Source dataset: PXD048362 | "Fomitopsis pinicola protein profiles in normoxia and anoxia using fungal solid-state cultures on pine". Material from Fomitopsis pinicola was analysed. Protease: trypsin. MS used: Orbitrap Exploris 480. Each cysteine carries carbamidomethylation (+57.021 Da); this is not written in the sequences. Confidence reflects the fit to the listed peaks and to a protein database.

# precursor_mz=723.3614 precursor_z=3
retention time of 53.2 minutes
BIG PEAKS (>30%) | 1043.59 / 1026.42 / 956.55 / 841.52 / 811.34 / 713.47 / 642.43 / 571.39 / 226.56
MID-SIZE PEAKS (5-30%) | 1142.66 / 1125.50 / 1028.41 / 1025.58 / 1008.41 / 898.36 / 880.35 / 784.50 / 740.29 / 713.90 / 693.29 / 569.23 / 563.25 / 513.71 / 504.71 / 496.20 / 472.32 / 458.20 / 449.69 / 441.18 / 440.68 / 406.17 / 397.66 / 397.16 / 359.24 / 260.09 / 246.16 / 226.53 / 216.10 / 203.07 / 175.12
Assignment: DGSTHAGNASQVSDGAAAVILAR
Match probability: 99%
Competing matches: n/a
Mods: none
Molecular formula: C88H146N30O34
Monoisotopic mass: 2167.0618 Da
Mass error: +0.3 ppm
Share of listed intensity explained: 88%
Bond coverage: 17 of 22
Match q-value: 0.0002
Precursor neutral mass: 2167.062 Da
Interpreted peaks: 175.12 (y1 +R) | 246.16 (y2 +A) | 359.24 (y3 +L) | 472.32 (y4 +I) | 571.39 (y5 +V) | 642.43 (y6 +A) | 713.47 (y7 +A) | 784.50 (y8 +A) | 841.52 (y9 +G) | 956.55 (y10 +D) | 1043.59 (y11 +S) | 1142.66 (y12 +V) | 260.09 (b3 +DGS) | 569.23 (b6 +THA) | 740.29 (b8 +GN) | 811.34 (b9 +A) | 406.17 (b9++) | 898.36 (b10 +S) | 1026.42 (b11 +Q) | 513.71 (b11++) | 1125.50 (b12 +V) | 563.25 (b12++) | 1025.58 (y11-H2O) | 397.16 (b9-H2O++) | 397.66 (b9-NH3++) | 880.35 (b10-H2O) | 440.68 (b10-H2O++) | 441.18 (b10-NH3++) | 1008.41 (b11-H2O) | 504.71 (b11-H2O++) | 203.07 (int(SD)) | 216.10 (int(SQ))